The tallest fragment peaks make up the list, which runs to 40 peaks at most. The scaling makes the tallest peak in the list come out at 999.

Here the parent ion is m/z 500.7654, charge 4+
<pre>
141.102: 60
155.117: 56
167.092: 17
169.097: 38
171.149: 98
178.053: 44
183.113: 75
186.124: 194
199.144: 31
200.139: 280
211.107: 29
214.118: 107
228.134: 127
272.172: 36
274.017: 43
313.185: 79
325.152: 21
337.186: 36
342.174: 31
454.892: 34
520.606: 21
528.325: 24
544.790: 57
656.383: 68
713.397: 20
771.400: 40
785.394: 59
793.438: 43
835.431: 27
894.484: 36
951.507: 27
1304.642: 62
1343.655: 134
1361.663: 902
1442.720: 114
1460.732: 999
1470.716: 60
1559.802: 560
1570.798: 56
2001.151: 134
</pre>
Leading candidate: NLNVVVGSEH(+57.02)THGAQKPR
Match confidence: medium, 65%
Not ruled out: NLNVVVGSEHTH(+57.02)GAQKPR [very low, 5%]
Assigned peaks for the first candidate: 171.15 [int(VV-CO)], 186.12 [int(NV-CO)], 199.14 [int(VV)], 200.14 [a2], 211.11 [b2-NH3], 214.12 [int(NV)], 228.13 [b2], 272.17 [y2], 313.19 [int(NVV)], 325.15 [b3-NH3], 342.17 [b3], 520.61 [y14³⁺], 528.33 [y4], 544.79 [y9²⁺], 656.38 [y6], 771.40 [y14-H2O²⁺], 793.44 [y7], 894.48 [y8], 1304.64 [y11], 1343.66 [y12-H2O], 1361.66 [y12], 1442.72 [y13-H2O], 1460.73 [y13], 1559.80 [y14]

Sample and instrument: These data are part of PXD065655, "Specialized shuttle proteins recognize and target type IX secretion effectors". Organism: Flavobacterium johnsoniae. Sample details: strain: CJ1827 (streptomycin-resistant derivative of ATCC 17061); material: cell lysate; medium: Casitone Yeast Extract (CYE); extract: anti-GFP co-immunoprecipitation after DSSO cross-linking. Protease for the digest: trypsin. Data acquired on Q Exactive Plus. These are deconvoluted peaks, so an ion of higher charge, the precursor included, can appear at its 1+ m/z.